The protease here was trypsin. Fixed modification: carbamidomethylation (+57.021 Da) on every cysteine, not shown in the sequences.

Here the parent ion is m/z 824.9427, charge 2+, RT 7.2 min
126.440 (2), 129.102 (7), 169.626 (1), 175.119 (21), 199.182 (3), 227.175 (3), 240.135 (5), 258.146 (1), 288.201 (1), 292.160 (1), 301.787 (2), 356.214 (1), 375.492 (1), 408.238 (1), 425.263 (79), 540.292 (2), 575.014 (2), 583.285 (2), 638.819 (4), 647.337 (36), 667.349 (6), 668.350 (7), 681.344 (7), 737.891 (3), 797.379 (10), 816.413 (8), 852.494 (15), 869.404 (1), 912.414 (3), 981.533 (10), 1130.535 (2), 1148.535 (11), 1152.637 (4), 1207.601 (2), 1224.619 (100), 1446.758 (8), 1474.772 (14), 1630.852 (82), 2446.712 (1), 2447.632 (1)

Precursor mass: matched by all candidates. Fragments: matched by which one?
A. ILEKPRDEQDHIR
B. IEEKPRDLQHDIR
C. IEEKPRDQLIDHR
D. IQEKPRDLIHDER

Best fit: A

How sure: 99%
Peak identities: 1224.619 = b10 | 425.263 = y3 | 647.337 = y10²⁺ | 175.119 = y1 | 852.494 = b7 | 1474.772 = b12 | 1148.535 = y9-NH3 | 797.379 = y6 | 981.533 = b8 | 816.413 = p-NH3²⁺ | 668.350 = y5 | 681.344 = b11²⁺ | 240.135 = int(EK-H2O) | 638.819 = y10-NH3²⁺ | 737.891 = b12²⁺ | 199.182 = a2 | 227.175 = b2 | 912.414 = y7 | 583.285 = y9²⁺ | 1207.601 = b10-NH3 | 540.292 = y4 | 288.201 = y2 | 258.146 = int(EK) | 408.238 = y3-NH3 | 356.214 = b3